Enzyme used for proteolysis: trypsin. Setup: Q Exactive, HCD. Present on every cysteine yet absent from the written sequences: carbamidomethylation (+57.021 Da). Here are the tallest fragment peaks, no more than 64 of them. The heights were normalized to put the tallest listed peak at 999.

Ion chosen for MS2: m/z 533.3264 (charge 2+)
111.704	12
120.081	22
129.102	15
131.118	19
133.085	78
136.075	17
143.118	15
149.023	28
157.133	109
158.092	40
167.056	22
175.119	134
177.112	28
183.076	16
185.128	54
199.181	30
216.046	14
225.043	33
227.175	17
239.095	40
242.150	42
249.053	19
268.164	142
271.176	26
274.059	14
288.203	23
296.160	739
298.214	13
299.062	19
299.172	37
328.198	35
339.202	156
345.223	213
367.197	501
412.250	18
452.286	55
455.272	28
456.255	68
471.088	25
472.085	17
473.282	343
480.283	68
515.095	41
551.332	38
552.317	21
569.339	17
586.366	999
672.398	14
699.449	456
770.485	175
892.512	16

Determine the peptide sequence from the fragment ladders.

Precursor m/z = 533.3264, charge = 2+, neutral mass = 1064.638 Da.

The y series is read from the C-terminus and starts from water plus a proton (19.018):
y1 175.119: +156.101 = R
y2 288.203: +113.084 = L/I
y3 345.223: +57.020 = G
y4 473.282: +128.059 = Q
y5 586.366: +113.084 = L/I
y6 699.449: +113.083 = L/I
y7 770.485: +71.036 = A
Step from the final y ion to the whole peptide (MH+): 295.16 = a stretch that the mass alone does not identify

b series | from N-terminus | start H+ (1.007):
b? 183.076: +182.069 = a stretch that the mass alone does not identify
b? 296.160: +113.084 = L/I
b? 367.197: +71.037 = A
b? 480.283: +113.086 = L/I

Together the steps give [182.069]LALLQGLR, with each open stretch written as its mass. Read L as L or I.

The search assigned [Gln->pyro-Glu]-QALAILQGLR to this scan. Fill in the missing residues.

182.069 = [Gln->pyro-Glu]-QA (calculated 182.069)
Calculated mass 1064.634 Da; observed 1064.638 Da.

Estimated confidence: 99%
Explained peaks:
175.119,y1
288.203,y2
345.223,y3
473.282,y4
586.366,y5
699.449,y6
770.485,y7
183.076,b2
296.160,b3
367.197,b4
480.283,b5
158.092,y1-NH3
271.176,y2-NH3
328.198,y3-NH3
455.272,y4-H2O
456.255,y4-NH3
569.339,y5-NH3
268.164,a3
339.202,a4
452.286,a5
157.133,internal AL-CO
185.128,internal AL
199.181,internal IL-CO
227.175,internal IL
242.150,internal LQ
298.214,internal LAI
299.172,internal LQG